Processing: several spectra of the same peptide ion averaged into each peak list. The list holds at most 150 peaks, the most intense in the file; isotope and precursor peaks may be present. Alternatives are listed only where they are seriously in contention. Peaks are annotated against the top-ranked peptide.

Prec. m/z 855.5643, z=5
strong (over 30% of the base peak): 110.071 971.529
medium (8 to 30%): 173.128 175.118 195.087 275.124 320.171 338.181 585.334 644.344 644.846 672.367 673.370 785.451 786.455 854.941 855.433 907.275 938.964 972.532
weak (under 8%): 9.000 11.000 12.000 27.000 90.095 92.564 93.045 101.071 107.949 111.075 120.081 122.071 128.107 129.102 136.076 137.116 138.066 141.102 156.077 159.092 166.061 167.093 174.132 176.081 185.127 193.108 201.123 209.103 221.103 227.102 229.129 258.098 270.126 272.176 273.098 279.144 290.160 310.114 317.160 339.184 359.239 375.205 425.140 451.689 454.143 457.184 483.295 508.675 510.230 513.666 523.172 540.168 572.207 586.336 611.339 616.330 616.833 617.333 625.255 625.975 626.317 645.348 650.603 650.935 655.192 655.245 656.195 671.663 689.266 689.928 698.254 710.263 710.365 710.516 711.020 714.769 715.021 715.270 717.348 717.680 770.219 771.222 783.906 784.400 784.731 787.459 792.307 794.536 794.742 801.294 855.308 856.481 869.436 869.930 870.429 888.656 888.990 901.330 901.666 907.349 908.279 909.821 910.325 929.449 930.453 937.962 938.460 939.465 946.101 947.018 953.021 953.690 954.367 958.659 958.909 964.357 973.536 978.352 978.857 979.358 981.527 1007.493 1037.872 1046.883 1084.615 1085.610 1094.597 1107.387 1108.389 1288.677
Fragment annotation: y1 at 175.118 | y3 at 359.239 | y5 at 585.334 | y6 at 672.367 | y7 at 785.451 | y8 at 971.529 | y9 at 1084.615 | y10^2+ at 611.339 | b2 at 201.123 | b3 at 338.181 | y2-17 at 229.129 | b3-18 at 320.171 | a2 at 173.128 | int. HG-28 at 167.093 | int. IA at 185.127 | int. HG at 195.087 | int. HA at 209.103 | int. PE at 227.102 | int. HH at 275.124 | int. HGD at 310.114 | int. HGDF at 457.184 | H immonium at 110.071 | F immonium at 120.081 | W immonium at 159.092 | H immonium isotope at 111.075 | a2 isotope at 174.132 | b3 isotope at 339.184 | y5 isotope at 586.336 | y6 isotope at 673.370 | y7 isotope at 786.455 | y7 2nd isotope at 787.459 | y8 isotope at 972.532 | y8 2nd isotope at 973.536 | y9 isotope at 1085.610
Best candidate: SIHDDDDDHDHAEKSDEDHHHGDFN(deam)MHLWLSPEIAR
Match probability: 0.90
Modified residues: deamidation on N25; Calculated monoisotopic mass: 4272.7852 Da; Share of listed intensity explained: 53%; Bonds covered: 10 of 35; Residues the ladder does not order: S1-I2, D4-M26, P32-E33, I34-A35

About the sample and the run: Sample: Escherichia coli. The peptide ions were fragmented by HCD.